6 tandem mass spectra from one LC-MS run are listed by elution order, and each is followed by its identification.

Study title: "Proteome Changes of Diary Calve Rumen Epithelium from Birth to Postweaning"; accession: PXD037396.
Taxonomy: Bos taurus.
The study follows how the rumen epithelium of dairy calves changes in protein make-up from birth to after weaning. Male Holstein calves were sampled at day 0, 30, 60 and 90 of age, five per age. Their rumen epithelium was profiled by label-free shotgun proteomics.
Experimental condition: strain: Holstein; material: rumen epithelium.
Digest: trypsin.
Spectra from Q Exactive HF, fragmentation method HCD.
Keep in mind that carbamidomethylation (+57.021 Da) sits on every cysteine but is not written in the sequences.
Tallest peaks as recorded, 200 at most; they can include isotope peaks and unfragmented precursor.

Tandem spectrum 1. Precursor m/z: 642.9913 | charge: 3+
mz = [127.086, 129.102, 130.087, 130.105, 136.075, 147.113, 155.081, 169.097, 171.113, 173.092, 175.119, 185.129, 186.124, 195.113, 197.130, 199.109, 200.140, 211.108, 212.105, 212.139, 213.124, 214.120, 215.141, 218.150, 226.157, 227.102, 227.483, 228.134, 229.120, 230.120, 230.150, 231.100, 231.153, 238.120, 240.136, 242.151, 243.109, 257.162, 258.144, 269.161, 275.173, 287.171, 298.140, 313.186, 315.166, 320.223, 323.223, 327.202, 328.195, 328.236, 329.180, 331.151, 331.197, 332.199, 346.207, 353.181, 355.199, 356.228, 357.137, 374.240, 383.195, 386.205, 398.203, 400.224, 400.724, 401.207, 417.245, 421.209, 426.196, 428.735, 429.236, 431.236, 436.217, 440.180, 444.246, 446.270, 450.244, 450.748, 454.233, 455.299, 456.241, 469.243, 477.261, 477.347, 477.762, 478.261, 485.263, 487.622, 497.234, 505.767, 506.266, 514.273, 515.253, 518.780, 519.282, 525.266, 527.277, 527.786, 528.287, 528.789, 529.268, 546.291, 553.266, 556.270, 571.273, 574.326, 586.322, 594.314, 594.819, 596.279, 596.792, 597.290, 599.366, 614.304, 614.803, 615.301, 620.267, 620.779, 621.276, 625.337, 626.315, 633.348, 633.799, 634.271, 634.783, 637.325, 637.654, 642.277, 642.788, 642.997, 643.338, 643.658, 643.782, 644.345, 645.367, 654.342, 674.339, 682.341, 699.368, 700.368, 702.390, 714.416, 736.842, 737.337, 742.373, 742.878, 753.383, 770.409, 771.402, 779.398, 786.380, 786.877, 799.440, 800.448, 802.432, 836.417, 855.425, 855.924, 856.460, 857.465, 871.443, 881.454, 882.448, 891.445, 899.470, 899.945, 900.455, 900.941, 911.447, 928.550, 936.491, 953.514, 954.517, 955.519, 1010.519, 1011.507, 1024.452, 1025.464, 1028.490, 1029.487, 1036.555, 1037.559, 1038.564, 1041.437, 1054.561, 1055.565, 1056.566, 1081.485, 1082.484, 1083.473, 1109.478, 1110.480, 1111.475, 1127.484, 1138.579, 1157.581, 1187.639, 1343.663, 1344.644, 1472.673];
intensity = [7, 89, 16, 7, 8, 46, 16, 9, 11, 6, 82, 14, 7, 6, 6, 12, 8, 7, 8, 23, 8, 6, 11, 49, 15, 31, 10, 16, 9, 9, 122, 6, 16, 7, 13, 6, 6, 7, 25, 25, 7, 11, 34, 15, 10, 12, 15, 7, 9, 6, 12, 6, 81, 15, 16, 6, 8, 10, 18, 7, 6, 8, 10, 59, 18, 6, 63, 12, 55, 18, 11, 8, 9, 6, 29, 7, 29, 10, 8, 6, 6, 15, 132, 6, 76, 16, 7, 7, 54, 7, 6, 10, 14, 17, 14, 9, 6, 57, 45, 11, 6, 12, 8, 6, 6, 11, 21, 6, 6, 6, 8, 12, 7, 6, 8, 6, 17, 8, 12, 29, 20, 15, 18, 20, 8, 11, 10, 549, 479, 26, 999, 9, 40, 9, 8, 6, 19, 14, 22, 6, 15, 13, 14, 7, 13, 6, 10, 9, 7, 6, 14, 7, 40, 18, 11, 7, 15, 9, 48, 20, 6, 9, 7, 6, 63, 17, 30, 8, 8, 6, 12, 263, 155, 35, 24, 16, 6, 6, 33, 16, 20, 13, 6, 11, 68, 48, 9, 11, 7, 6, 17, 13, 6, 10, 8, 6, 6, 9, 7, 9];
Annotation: y1-18 (129.102), y8 (899.470), y2 (218.150), y1 (147.113), internal-PEA (298.140), b10 (1028.490), y8(2+) (450.244), y4 (444.246), parent(3+) (642.997), y9-18 (1010.519), b7 (699.368), y6 (674.339), y17(2+) (899.945), y9-17 (1011.507), internal-GAV (228.134), y1-17 (130.087), b10 13C (1029.487), b16(2+) (855.425), y14(2+) (786.380), y13(2+) (736.842), b7-17 (682.341), b3-17 (240.136), b14(2+) (742.373), y3-18 (329.180), y7 (802.432), parent-17(3+) (637.325), b8-17 (753.383), y8(2+) 13C (450.748), b4 (356.228), parent-17(3+) 13C (637.654), b8 (770.409), b16(2+) 13C (855.924), y13 (1472.673), b9-18 (881.454), b2-17 (169.097), internal-EPK (355.199), y2-18 (200.140), y11(2+) (614.803), y14(2+) 13C (786.877), y13(2+) 13C (737.337), y9-18(2+) (505.767), y1-18 13C (130.105), b2 (186.124), internal-PKT (327.202), b3 (257.162), a4 (328.236), y9-18(2+) 13C (506.266), b7 13C (700.368), y11(2+) 13C (615.301), b14(2+) 13C (742.878), y5-17 (556.270), b5 (455.299), y10 (1157.581), y16(2+) (871.443)
Proposed sequence: KGAVVEDAEEPKTEPEAK 0.99

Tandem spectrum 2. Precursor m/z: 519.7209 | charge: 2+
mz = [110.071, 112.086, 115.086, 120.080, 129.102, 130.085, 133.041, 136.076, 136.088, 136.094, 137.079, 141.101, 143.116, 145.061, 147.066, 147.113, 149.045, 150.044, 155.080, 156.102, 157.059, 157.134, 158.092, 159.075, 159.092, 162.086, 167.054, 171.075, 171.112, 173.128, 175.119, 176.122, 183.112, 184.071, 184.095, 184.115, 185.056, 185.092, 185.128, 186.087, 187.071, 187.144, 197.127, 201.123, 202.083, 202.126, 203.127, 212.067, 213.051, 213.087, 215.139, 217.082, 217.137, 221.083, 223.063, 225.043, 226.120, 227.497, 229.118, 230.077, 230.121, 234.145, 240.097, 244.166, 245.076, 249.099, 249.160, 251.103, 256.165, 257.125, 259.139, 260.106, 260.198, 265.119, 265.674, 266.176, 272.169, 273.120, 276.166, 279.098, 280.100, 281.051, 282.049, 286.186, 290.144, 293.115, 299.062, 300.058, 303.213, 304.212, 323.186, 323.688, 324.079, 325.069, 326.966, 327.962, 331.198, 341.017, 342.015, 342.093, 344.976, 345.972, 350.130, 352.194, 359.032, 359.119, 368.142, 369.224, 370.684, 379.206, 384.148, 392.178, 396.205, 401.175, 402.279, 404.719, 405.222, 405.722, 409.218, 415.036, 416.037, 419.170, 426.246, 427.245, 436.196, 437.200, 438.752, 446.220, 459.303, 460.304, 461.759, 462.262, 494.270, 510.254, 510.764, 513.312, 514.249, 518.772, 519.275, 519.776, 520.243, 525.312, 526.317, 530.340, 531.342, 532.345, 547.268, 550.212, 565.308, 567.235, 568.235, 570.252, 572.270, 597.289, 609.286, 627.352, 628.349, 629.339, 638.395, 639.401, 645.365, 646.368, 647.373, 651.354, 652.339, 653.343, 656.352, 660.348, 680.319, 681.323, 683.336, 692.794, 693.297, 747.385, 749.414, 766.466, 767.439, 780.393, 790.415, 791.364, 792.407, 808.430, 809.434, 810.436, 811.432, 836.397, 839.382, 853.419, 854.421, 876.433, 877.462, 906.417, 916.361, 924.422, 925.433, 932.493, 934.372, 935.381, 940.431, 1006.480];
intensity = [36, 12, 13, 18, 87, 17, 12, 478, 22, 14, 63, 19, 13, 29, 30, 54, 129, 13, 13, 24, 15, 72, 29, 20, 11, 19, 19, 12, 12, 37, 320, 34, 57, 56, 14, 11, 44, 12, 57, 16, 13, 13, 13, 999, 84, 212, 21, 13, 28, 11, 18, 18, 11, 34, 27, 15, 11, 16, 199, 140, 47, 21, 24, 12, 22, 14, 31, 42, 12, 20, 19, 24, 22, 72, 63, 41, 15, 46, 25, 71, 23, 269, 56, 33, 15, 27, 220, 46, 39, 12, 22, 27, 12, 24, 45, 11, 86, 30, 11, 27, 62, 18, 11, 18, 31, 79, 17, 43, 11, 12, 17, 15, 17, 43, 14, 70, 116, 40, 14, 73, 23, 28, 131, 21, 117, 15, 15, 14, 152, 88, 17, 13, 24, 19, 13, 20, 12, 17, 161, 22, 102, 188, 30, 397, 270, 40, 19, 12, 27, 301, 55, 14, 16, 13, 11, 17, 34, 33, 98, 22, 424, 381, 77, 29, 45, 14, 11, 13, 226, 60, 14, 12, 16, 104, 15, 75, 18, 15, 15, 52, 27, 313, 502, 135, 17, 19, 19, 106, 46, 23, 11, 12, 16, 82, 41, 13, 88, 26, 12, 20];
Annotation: y1 (175.119), y4 (567.235), y5 (680.319), b2 (230.077), y3 (436.196), a2 (202.083), b3 (359.119), y5 13C (681.323), y4 13C (568.235), y1 13C (176.122), y1-17 (158.092), b2-17 (213.051), y3-17 (419.170), b3-17 (342.093), y2 (276.166), y2-17 (259.139), y3 13C (437.200), b2-18 (212.067), Imm-C(cam) (133.041), Imm-R-17 (112.086), y4-17 (550.212)
Proposed sequence: NDELMCTR 0.99
Likely also present: DLYDAGVKR/2 at m/z 518.77, with b2 (229.118), y2 (303.213), b3 (392.178), y3 (402.279), y4 (459.303), y5 (530.340), y6 (645.365), y7 (808.430)

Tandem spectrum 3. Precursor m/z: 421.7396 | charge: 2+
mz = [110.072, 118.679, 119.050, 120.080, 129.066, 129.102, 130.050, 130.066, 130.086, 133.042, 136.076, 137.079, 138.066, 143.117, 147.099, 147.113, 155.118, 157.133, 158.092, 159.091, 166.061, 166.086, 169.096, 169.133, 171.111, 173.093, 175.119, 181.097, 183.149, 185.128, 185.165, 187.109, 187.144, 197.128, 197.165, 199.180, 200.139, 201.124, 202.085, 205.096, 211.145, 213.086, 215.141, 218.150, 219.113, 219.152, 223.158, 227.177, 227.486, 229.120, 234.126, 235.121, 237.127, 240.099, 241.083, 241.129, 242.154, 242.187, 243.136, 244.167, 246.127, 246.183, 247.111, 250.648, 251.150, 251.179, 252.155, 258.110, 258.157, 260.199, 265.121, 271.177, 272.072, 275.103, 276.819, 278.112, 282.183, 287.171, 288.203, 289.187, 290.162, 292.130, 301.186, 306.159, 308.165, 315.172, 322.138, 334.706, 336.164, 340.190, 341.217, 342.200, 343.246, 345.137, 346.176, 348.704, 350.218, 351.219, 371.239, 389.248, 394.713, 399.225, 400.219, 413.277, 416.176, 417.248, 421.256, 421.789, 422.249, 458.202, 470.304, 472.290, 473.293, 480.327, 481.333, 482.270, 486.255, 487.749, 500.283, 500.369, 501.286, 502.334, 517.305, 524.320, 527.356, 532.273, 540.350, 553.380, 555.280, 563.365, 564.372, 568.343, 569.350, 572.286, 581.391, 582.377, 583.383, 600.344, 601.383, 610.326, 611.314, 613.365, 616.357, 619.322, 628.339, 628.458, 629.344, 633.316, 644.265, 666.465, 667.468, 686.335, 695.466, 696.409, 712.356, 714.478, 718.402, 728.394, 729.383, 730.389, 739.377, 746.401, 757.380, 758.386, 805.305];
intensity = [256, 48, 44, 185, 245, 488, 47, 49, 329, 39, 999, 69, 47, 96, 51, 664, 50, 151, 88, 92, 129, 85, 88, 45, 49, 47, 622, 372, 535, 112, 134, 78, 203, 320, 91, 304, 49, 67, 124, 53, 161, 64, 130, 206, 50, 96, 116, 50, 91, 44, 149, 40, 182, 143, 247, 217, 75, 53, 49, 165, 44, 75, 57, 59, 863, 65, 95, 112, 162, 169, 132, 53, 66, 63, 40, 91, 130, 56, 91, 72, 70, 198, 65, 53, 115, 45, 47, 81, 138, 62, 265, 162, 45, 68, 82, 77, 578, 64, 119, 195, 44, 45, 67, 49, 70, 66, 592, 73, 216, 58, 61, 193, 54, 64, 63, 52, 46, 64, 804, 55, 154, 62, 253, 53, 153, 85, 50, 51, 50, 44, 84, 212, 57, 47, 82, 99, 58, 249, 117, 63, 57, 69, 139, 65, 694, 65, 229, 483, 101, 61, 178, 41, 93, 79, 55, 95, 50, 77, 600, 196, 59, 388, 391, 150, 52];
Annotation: y1 (175.119), y5 (600.344), y3 (389.248), a2 (215.141), y3-18 (371.239), y2 (288.203), y1-17 (158.092), y6-17 (696.409), y6-17(2+) (348.704), b3 (340.190), y2-17 (271.177), b5 (555.280), b2 (243.136), b1 (130.050)
Proposed sequence: (ac)-SIPNTLR 0.85

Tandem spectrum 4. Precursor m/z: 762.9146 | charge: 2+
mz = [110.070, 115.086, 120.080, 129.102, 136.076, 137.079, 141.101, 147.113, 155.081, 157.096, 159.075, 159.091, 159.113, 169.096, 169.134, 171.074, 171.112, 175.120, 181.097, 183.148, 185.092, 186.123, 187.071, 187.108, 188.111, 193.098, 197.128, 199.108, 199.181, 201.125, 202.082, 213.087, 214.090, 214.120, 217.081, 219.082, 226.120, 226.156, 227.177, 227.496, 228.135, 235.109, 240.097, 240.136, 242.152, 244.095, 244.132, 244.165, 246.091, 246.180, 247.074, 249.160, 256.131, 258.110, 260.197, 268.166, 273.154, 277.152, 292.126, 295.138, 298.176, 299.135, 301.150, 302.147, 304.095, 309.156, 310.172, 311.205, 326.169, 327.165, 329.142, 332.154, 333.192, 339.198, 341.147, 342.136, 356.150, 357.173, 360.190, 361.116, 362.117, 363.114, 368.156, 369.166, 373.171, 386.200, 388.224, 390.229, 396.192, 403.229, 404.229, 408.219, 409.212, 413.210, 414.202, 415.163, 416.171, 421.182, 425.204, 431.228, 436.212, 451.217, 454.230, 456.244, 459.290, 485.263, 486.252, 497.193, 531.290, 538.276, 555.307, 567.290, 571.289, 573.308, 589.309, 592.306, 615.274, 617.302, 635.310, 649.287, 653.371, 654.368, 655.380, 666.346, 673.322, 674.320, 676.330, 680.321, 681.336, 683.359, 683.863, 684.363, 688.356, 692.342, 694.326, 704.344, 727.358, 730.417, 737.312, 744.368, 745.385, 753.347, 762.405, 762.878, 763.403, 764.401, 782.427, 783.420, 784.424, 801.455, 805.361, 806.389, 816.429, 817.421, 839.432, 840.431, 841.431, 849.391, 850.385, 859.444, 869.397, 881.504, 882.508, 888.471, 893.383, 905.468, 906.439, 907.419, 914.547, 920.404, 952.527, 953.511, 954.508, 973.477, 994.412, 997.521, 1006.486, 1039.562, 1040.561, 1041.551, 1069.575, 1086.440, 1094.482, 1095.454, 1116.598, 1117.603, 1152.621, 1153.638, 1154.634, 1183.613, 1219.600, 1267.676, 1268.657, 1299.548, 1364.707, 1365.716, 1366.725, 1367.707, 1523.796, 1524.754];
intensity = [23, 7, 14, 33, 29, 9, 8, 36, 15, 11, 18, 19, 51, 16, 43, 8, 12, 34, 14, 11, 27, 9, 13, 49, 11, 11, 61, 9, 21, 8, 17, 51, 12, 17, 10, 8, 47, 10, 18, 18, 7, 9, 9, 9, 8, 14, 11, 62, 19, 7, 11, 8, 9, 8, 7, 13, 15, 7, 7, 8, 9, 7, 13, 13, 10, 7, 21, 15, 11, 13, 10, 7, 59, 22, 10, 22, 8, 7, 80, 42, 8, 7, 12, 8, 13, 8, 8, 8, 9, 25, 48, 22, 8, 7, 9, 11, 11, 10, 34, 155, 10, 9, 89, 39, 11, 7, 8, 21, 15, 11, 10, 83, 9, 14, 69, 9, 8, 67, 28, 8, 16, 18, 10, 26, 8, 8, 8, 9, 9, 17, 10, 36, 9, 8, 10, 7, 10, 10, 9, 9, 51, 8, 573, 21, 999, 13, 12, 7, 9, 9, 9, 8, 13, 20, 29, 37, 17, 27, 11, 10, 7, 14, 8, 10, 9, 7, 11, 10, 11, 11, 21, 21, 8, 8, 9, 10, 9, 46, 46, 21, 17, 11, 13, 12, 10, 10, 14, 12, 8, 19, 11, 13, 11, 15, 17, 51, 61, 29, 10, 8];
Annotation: y2 (244.165), a2 (159.113), b2 (187.108), y10 13C (1040.561), y10 (1039.562), y4 (456.244), y1 (147.113), y1-18 (129.102), y9 (952.527), b10-17 (953.511), y6 (654.368), b11 (1069.575), b2-18 (169.096), y8 (881.504), b4 (373.171), y12 (1267.676), y7 (782.427), y5-17 (538.276), b2 13C (188.111), y5 (555.307), b3-18 (240.136), y8 13C (882.508), b10-17 13C (954.508), b5 (486.252)
Proposed sequence: SVADLSAVQVVPDPK 0.90
Likely also present: GGMDVSGGVSAPDISLGEGHVNVK/3 at m/z 761.37, with b3 (246.091), y2 (246.180), b4 (361.116), y4 (459.290), y6 (653.371), y8 (839.432), y13 (1364.707)

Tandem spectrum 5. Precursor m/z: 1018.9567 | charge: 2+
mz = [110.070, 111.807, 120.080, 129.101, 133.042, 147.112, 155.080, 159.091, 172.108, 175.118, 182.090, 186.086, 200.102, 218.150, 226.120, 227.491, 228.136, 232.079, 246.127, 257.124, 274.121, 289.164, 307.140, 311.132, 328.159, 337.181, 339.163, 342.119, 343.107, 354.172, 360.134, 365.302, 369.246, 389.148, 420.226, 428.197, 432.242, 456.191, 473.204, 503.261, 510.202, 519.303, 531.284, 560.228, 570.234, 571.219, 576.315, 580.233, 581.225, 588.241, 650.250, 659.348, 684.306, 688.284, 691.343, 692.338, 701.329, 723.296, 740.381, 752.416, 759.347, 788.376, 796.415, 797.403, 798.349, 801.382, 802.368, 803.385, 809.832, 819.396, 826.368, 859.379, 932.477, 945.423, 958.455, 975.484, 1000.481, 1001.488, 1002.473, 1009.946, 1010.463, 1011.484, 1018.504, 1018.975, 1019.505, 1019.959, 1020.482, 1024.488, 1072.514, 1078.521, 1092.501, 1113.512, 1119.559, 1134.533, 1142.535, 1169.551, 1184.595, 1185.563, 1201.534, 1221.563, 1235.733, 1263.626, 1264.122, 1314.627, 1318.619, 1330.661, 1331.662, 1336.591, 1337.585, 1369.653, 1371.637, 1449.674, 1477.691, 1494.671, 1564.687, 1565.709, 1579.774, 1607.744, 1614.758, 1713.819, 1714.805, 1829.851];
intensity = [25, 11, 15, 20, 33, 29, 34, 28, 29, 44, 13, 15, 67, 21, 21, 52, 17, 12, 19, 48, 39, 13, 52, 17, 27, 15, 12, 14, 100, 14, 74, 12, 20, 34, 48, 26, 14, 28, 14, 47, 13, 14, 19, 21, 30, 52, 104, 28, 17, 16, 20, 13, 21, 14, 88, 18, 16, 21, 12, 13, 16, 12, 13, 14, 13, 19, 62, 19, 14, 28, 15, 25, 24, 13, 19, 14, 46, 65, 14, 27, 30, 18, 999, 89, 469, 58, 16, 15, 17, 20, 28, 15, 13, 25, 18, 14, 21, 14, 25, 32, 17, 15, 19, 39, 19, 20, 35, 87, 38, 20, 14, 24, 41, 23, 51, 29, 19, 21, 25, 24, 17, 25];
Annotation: y6 (802.368), y1 (175.118), y12 (1477.691), y11 (1314.627), Imm-C(cam) (133.042), parent-17(2+) (1010.463), parent-18(2+) (1009.946), y7 (859.379), Imm-H (110.070), y10 (1201.534), y13 (1614.758), y14 (1713.819), b5 (723.296), b4 (560.228), y8 (958.455), y9 (1072.514), Imm-F (120.080)
Proposed sequence: YCVHYLENVGSFEYTR 0.99

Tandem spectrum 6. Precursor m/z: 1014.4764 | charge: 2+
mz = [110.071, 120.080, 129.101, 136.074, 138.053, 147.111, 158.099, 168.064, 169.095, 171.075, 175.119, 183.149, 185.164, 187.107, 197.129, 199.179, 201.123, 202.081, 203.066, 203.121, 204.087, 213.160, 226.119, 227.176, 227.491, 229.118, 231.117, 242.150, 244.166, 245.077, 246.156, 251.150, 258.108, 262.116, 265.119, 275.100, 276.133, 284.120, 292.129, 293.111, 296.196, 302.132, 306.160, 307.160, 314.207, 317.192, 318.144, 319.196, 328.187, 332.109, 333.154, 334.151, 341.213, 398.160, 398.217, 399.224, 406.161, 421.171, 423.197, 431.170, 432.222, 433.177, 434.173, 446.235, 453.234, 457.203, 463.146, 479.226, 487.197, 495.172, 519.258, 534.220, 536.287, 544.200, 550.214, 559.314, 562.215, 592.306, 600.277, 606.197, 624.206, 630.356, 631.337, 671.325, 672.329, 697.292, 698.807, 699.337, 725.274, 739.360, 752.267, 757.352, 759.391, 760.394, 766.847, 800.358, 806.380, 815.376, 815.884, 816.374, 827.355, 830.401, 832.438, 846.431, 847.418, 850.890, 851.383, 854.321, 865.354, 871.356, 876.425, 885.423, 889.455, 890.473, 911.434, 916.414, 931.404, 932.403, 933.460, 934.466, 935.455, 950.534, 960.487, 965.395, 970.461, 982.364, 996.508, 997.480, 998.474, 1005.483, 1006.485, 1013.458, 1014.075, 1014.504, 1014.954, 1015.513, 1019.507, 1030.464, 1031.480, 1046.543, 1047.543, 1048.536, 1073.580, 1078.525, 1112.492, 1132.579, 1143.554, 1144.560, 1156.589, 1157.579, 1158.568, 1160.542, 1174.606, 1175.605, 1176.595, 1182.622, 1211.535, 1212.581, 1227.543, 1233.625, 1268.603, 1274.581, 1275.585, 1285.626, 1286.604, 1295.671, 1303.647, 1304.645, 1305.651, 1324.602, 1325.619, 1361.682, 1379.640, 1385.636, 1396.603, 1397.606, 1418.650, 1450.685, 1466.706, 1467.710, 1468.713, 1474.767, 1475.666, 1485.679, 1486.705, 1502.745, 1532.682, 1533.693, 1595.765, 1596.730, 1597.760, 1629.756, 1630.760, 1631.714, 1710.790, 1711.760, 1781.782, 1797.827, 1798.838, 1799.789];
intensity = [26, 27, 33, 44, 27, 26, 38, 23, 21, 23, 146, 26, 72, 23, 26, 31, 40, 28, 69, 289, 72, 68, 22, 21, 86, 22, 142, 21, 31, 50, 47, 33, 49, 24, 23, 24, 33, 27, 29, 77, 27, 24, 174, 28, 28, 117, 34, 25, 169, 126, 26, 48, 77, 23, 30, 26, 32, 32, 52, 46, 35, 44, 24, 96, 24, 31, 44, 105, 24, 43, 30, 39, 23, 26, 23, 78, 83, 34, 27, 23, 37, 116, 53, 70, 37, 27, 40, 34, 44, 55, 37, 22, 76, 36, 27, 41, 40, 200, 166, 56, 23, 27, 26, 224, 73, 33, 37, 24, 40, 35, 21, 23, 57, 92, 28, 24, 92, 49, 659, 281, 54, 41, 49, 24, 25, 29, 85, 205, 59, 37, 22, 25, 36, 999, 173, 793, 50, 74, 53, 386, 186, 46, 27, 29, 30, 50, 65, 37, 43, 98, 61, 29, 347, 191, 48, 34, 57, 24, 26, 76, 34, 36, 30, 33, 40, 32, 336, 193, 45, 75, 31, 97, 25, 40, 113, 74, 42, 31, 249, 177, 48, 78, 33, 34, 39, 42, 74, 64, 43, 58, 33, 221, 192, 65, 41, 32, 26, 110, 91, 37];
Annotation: y15 (1629.756), y15(2+) (815.376), y15 13C (1630.760), y2 (306.160), b3 (328.187), y15(2+) 13C (815.884), y1 (175.119), y17-18 (1797.827), y7 (931.404), y17-18 13C (1798.838), y8 (1030.464), y14 (1532.682), a2 (185.164), y5 (671.325), b2 (213.160), y9 (1143.554), y14 13C (1533.693), y7 13C (932.403), y12 (1418.650), y6 (800.358), y15-18(2+) (806.380), y5 13C (672.329), parent-18(2+) (1005.483), y9 13C (1144.560), y10 (1274.581), b7-18 (592.306), y13 (1475.666), y16(2+) (850.890), y10 13C (1275.585), internal-GGS (202.081), y2 13C (307.160), internal-DAP (284.120), y14(2+) (766.847), Imm-H (110.071), internal-PGGGSM (487.197), b10 (885.423), internal-APG (226.119)
Proposed sequence: VLDAPGGGSMLVMEHLDMR 0.90